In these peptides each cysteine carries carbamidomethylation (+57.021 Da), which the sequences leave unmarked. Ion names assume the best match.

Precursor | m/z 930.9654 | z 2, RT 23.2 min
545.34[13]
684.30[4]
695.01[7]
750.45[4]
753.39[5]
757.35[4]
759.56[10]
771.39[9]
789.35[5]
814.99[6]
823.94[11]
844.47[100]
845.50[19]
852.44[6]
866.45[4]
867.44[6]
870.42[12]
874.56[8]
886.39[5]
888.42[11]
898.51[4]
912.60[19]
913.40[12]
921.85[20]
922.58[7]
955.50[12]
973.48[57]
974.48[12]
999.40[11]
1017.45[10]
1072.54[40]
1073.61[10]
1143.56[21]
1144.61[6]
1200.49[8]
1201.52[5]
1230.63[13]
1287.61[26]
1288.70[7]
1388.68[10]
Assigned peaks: 545.34 is y4; 844.47 is y7; 973.48 is y8; 1072.54 is y9; 1143.56 is y10; 1230.63 is y11; 1287.61 is y12; 1388.68 is y13; 695.01 is y13++; 759.56 is y14++; 823.94 is y15++; 874.56 is y16++; 789.35 is b8; 888.42 is b9; 1017.45 is b10; 1201.52 is b12; 955.50 is y8-H2O; 750.45 is y14-H2O++; 814.99 is y15-H2O++; 771.39 is b8-H2O; 870.42 is b9-H2O; 999.40 is b10-H2O; 921.85 is parent-H2O++; 845.50 is y7 13C; 974.48 is y8 13C; 1073.61 is y9 13C; 1144.61 is y10 13C; 1288.70 is y12 13C
Match: ITEETGSAVEPSDEIKR
Certainty: near certain, 99%
Close rivals: none close
Modified residues: none; Monoisotopic mass: 1859.9113 Da; Cleavages seen: 12 of 16; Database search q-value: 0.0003; Precursor neutral mass: 1859.916 Da; Specificity: one end was not made by the enzyme; Residues whose order the peaks leave open: P11-S12, E14-R17

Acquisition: Recorded for this sample: run type: standard; material: synthetic tryptic peptide pool. Instrument: Orbitrap Fusion ETD (fragmentation by CID). Fragment m/z values are accurate only to about 0.5. Source: synthetic peptides.